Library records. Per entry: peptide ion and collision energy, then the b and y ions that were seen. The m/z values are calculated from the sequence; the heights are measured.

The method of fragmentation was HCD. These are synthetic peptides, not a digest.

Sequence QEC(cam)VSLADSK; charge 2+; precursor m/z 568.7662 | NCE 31
<pre>
add_peak(147.113, 0.10) "y_1"
add_peak(234.145, 0.56) "y_2"
add_peak(258.108, 0.13) "b_2"
add_peak(349.172, 0.21) "y_3"
add_peak(418.139, 0.05) "b_3"
add_peak(420.209, 0.24) "y_4"
add_peak(440.216, 0.04) "y_8++"
add_peak(517.208, 0.01) "b_4"
add_peak(533.293, 0.18) "y_5"
add_peak(620.325, 1.00) "y_6"
add_peak(717.324, 0.01) "b_6"
add_peak(719.393, 0.32) "y_7"
add_peak(879.424, 0.35) "y_8"
add_peak(990.420, 0.03) "b_9"
add_peak(1008.467, 0.06) "y_9"
</pre>

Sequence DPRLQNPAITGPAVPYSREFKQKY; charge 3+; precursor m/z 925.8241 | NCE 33
<pre>
add_peak(182.081, 0.03) "y_1"
add_peak(310.176, 0.72) "y_2"
add_peak(362.690, 0.24) "b_6++"
add_peak(411.217, 0.34) "b_7++"
add_peak(438.235, 0.19) "y_3"
add_peak(446.735, 0.54) "b_8++"
add_peak(503.277, 0.16) "b_9++"
add_peak(543.291, 0.02) "y_8++"
add_peak(553.801, 0.07) "b_10++"
add_peak(566.330, 0.08) "y_4"
add_peak(582.312, 0.06) "b_11++"
add_peak(630.838, 0.09) "b_12++"
add_peak(666.357, 0.06) "b_13++"
add_peak(673.349, 0.73) "y_10++"
add_peak(713.398, 0.05) "y_5"
add_peak(722.883, 0.10) "y_11++"
add_peak(724.374, 0.51) "b_6"
add_peak(806.928, 0.14) "y_13++"
add_peak(835.438, 0.11) "y_14++"
add_peak(842.441, 0.02) "y_6"
add_peak(885.962, 0.09) "y_15++"
add_peak(892.464, 0.40) "b_8"
add_peak(998.542, 0.02) "y_7"
add_peak(1005.548, 0.20) "b_9"
add_peak(1026.549, 0.04) "y_18++"
add_peak(1085.574, 0.06) "y_8"
add_peak(1106.595, 0.10) "b_10"
add_peak(1147.600, 0.06) "y_20++"
add_peak(1163.617, 0.20) "b_11"
add_peak(1169.619, 0.04) "b_21++"
add_peak(1248.637, 0.06) "y_9"
add_peak(1331.707, 0.06) "b_13"
add_peak(1345.690, 1.00) "y_10"
add_peak(1444.758, 0.05) "y_11"
</pre>

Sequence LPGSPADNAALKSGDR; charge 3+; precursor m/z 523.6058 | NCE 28
<pre>
add_peak(175.119, 0.05) "y_1"
add_peak(211.144, 0.05) "b_2"
add_peak(268.166, 0.02) "b_3"
add_peak(347.167, 0.03) "y_3"
add_peak(355.198, 0.06) "b_4"
add_peak(434.199, 0.03) "y_4"
add_peak(466.251, 0.03) "y_9++"
add_peak(523.765, 1.00) "y_10++"
add_peak(607.810, 0.32) "y_12++"
add_peak(651.326, 0.10) "y_13++"
add_peak(679.837, 0.41) "y_14++"
add_peak(728.363, 0.20) "y_15++"
</pre>

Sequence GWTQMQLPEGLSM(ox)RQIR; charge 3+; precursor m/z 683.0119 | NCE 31
<pre>
add_peak(175.119, 0.05) "y_1"
add_peak(244.108, 0.29) "b_2"
add_peak(288.203, 0.01) "y_2"
add_peak(345.156, 0.06) "b_3"
add_peak(488.771, 0.04) "y_8++"
add_peak(553.293, 0.01) "y_9++"
add_peak(601.819, 0.54) "y_10++"
add_peak(604.255, 0.03) "b_5"
add_peak(658.361, 0.28) "y_11++"
add_peak(722.390, 0.53) "y_12++"
add_peak(787.911, 1.00) "y_13++"
add_peak(845.397, 0.01) "b_7"
add_peak(851.940, 0.34) "y_14++"
add_peak(902.464, 0.46) "y_15++"
</pre>